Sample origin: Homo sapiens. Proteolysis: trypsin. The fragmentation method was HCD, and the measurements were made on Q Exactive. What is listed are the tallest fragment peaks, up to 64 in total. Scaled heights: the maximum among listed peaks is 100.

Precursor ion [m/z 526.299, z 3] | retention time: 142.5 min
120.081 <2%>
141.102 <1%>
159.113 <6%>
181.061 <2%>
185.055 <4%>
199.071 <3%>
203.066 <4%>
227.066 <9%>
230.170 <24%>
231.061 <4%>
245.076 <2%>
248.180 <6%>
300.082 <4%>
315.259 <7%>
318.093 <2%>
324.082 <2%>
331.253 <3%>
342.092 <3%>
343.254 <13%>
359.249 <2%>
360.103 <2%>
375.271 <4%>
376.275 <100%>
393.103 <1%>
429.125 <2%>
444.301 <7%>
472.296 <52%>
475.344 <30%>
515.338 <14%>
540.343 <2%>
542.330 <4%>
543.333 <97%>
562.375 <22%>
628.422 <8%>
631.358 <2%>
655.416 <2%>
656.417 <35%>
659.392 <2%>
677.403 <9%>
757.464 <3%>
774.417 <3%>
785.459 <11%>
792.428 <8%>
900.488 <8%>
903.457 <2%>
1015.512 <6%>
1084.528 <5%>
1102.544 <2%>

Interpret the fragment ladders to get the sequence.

Precursor m/z 526.299 at 3+ works out to 1575.875 Da neutral mass.

In the y series, reading runs from the C-terminus and begins at water plus a proton (19.018):
y1 376.275: +357.257 = K(+229.16)
y2 475.344: +99.069 = V
y3 562.375: +87.031 = S
y4 677.403: +115.028 = D
y5 792.428: +115.025 = D
Step from the last y ion to MH+: 784.45 = a stretch of undetermined residues

Reading from the N-terminal end, the b series starts at a proton (1.007):
b1 343.254: +342.247 = L/I with the terminal +229.16
b2 472.296: +129.042 = E
b3 543.333: +71.037 = A
b4 656.417: +113.084 = L/I
b5 785.459: +129.042 = E
b6 900.488: +115.029 = D
b7 1015.512: +115.024 = D
b8 1102.544: +87.032 = S
Last b -> MH+ - H2O (whole peptide): 456.33 = perhaps K(+229.16) + V (order unknown)

The matched sequence, [TMT6plex]-LEAIEDDSVK[TMT6plex], has a theoretical mass of 1575.876 Da. The ladders do not distinguish L from I.

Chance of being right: 0.99
Annotation:
376.28,y1
543.33,b3
472.30,b2
656.42,b4
475.34,y2
230.17,tag ion
562.38,y3
515.34,a3
343.25,b1
785.46,b5
227.07,int ED-H2O
677.40,y4
628.42,a4
900.49,b6
792.43,y5
315.26,a1
444.30,a2
1015.51,b7
1084.53,b8-H2O
185.06,int DS-H2O
203.07,int DS
231.06,int DD
300.08,int DDS-H2O
342.09,int EDD-H2O
757.46,a5
774.42,y5-H2O
659.39,y4-H2O
359.25,y1-NH3
903.46,y6-H2O
360.10,int EDD
245.08,int ED
1102.54,b8
318.09,int DDS